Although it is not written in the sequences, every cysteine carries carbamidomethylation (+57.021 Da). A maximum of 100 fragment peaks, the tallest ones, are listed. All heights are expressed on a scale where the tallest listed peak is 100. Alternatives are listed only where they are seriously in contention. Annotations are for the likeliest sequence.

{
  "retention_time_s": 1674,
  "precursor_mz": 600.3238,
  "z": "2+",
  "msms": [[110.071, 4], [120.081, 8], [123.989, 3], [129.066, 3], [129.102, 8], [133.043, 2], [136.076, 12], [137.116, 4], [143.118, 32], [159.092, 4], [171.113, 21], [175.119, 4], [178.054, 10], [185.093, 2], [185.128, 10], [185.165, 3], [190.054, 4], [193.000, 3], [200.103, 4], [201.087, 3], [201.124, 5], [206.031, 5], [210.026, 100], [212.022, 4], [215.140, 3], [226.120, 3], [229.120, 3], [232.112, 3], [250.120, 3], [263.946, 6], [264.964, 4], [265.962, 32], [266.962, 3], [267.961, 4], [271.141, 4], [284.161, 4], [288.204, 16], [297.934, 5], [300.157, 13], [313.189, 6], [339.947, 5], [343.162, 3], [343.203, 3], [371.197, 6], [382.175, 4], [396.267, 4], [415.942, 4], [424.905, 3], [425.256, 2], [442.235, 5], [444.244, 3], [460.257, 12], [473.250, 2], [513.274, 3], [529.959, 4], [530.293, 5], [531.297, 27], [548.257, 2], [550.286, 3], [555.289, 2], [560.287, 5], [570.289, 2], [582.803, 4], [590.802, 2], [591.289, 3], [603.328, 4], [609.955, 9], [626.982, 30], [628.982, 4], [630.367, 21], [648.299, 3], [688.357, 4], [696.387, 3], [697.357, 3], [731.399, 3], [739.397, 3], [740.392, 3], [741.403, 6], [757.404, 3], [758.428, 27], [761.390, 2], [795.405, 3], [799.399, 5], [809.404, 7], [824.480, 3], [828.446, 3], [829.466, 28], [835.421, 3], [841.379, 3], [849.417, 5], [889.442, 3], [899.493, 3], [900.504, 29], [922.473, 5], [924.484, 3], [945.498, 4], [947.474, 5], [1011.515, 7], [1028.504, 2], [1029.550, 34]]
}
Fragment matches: {"185.13": "y(1) +R(+10)", "313.19": "y(2) +Q", "460.26": "y(3) +F", "531.30": "y(4) +A", "630.37": "y(5) +V", "758.43": "y(6) +Q", "829.47": "y(7) +A", "900.50": "y(8) +A", "1029.55": "y(9) +E", "171.11": "b(2) +AV", "300.16": "b(3) +E", "371.20": "b(4) +A", "442.24": "b(5) +A", "570.29": "b(6) +Q", "740.39": "b(8) +VA", "741.40": "y(6)-NH3", "143.12": "a(2)", "343.20": "a(4)", "271.14": "int AAQ", "120.08": "imm(F)"}
Top candidate: AVEAAQVAFQR(+10) (prob. 99%)
Mods: a heavy SILAC label on R11
Calculated mass: 1198.6334 Da
Share of listed intensity explained: 38%
Backbone bonds with an ion: 9 of 10
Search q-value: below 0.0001
Taxon: Homo sapiens
Observed mass: 1198.633 Da
Order not shown by the fragments: A1-V2

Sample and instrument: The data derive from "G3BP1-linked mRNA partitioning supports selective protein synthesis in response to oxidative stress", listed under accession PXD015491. organism=Homo sapiens. The sample: strain: PC-3; material: cells; extract: streptavidin pull-down of APEX-biotinylated proteins; silac mix: light empty-vector APEX control and heavy APEX-G3BP1. Protease used: trypsin. Acquisition: HCD on Orbitrap Fusion Lumos.